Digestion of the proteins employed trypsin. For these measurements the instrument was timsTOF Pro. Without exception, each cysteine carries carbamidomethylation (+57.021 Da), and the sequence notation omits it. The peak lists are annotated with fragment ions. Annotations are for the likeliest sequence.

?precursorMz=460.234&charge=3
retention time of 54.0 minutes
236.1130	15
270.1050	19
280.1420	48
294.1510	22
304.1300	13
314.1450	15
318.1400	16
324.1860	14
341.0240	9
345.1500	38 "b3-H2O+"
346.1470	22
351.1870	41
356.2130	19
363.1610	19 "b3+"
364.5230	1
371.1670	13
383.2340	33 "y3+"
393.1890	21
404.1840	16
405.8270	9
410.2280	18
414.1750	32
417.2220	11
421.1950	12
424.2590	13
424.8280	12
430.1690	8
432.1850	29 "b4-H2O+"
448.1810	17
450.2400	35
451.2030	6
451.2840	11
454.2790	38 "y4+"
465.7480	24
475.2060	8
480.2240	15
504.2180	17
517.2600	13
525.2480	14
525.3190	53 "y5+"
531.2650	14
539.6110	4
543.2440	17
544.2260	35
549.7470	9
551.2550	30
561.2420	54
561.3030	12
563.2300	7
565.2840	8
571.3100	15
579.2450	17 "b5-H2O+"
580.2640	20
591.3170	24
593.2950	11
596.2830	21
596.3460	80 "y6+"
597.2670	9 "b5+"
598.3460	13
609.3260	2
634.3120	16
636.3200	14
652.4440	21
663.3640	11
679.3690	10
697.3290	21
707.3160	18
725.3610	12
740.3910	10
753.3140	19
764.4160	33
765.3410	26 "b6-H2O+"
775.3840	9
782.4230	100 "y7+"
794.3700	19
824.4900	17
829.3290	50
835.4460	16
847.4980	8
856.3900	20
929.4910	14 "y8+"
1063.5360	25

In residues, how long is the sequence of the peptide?
Length: 12 residues.

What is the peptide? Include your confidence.
QSFSFWAAAHVK (confident)

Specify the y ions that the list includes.
y3, y4, y5, y6, y7 and y8.

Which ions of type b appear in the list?
b3 and b5.